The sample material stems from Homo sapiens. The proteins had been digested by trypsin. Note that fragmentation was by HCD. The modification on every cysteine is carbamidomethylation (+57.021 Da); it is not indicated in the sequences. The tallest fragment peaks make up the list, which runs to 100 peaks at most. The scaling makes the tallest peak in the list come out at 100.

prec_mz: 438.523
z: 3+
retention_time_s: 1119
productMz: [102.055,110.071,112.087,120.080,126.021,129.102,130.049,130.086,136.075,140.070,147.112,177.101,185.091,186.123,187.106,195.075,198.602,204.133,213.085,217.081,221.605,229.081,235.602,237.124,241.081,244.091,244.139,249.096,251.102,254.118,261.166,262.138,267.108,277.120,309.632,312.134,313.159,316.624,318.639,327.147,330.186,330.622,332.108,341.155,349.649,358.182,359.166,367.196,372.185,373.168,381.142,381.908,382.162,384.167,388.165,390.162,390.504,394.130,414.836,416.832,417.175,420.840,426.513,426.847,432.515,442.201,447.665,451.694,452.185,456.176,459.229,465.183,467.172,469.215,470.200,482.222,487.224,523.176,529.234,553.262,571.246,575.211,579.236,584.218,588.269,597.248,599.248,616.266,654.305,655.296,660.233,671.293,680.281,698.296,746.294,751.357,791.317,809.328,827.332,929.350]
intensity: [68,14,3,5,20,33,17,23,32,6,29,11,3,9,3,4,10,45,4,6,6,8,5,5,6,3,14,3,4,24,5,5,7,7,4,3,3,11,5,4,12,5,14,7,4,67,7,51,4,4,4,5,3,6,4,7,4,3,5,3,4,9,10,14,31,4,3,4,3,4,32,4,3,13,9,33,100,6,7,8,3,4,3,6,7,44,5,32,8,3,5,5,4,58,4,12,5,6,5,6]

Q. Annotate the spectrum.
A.
| m/z | ion |
|---|---|
| 102.055 | imm(E) |
| 112.087 | imm(R-NH3) |
| 129.102 | y1-H2O+ |
| 130.086 | y1-NH3+ |
| 136.075 | imm(Y) |
| 147.112 | y1+ |
| 186.123 | y2-H2O+ |
| 187.106 | y2-NH3+ |
| 204.133 | y2+ |
| 217.081 | int(TD) |
| 235.602 | b4-NH3++ |
| 244.091 | int(NE) |
| 244.139 | b2+ |
| 330.186 | a3+ |
| 332.108 | int(TDD) |
| 341.155 | b3-NH3+ |
| 349.649 | y6++ |
| 358.182 | b3+ |
| 367.196 | y3+ |
| 432.515 | p-H2O+++ |
| 459.229 | a4+ |
| 465.183 | b8-H2O++ |
| 469.215 | b4-H2O+ |
| 470.200 | b4-NH3+ |
| 482.222 | y4+ |
| 487.224 | b4+ |
| 579.236 | y10++ |
| 588.269 | a5+ |
| 597.248 | y5+ |
| 616.266 | b5+ |
| 680.281 | y6-H2O+ |
| 698.296 | y6+ |
| 809.328 | y7-H2O+ |
| 827.332 | y7+ |
| 929.350 | b8-H2O+ |

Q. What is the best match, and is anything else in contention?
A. RSNEETDDYGK
Posterior probability: 99%
Other candidates: none

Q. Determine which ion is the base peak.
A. Ion: b4+. m/z: 487.224. Corresponds to the first 4 residues (RSNE), charge 1+.

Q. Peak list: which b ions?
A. b2, b3, b4 and b5.

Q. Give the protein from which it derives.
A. Cyclin-dependent kinase 12 (CDK12, Q9NYV4), residues 153 to 163.

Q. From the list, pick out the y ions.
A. y1, y2, y3, y4, y5, y6, y7 and y10.